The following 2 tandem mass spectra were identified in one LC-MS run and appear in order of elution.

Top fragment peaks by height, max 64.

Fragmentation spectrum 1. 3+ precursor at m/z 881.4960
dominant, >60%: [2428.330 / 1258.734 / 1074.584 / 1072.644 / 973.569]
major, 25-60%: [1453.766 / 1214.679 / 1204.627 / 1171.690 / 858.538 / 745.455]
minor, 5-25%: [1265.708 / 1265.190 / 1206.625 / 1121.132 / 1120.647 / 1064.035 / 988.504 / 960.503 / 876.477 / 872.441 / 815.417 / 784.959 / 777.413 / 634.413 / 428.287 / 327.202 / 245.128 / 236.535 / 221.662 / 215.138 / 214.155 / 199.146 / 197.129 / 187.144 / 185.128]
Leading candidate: LTGMAFRVPTPNVSVVDLTVRLEK - very high
Monoisotopic mass: 2641.4625 Da | Share of listed intensity explained: 73% | Observed mass: 2641.466 Da
Fragment matches: 745.46 = y6 | 858.54 = y7 | 973.57 = y8 | 1072.64 = y9 | 1171.69 = y10 | 1258.73 = y11 | 784.96 = y14^2 | 1120.65 = y20^2 | 2428.33 = y22 | 1214.68 = y22^2 | 1265.19 = y23^2 | 215.14 = b2 | 777.41 = b7 | 876.48 = b8 | 1074.58 = b10 | 197.13 = b2-H2O | 1453.77 = b14-H2O | 187.14 = a2 | 199.15 = int. VV

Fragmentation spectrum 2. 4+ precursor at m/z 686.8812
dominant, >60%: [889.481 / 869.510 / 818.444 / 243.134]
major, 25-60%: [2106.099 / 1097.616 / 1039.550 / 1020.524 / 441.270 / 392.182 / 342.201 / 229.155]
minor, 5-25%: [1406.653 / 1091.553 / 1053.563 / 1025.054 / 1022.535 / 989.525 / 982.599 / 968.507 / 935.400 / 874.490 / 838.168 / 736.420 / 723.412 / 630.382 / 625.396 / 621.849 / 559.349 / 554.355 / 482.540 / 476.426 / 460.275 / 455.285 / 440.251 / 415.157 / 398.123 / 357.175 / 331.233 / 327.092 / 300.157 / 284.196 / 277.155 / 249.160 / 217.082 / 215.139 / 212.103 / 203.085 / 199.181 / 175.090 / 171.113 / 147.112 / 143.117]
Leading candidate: ILGLEIGADDYITKPFNPRELTIR - high
Monoisotopic mass: 2743.4909 Da | Share of listed intensity explained: 13% | Observed mass: 2743.496 Da
Fragment matches: 621.85 = y10^2 | 736.42 = y12^2 | 874.49 = y14^2 | 989.53 = y16^2 | 1025.05 = y17^2 | 2106.10 = y18 | 1053.56 = y18^2 | 284.20 = b3 | 199.18 = a2
Likely also present: IEVVIANNDAMAMGAVEALK, 3+, precursor 687.02. Ions: 147.11 = y1 | 243.13 = b2 | 331.23 = y3 | 342.20 = b3 | 441.27 = b4 | 460.28 = y4 | 554.36 = b5 | 630.38 = y6 | 818.44 = y8 | 889.48 = y9 | 968.51 = b9 | 1020.52 = y10 | 1091.55 = y11

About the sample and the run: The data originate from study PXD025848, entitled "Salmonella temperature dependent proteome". Sample source (organism): Salmonella enterica subsp. enterica serovar Typhimurium str. 14028S. The sample: strain: 14028s (NCTC 12023); genotype: wild type; material: whole cell lysate; treatment: growth temperature 20 °C; medium: LB medium. The digestion used trypsin. Run on Q Exactive.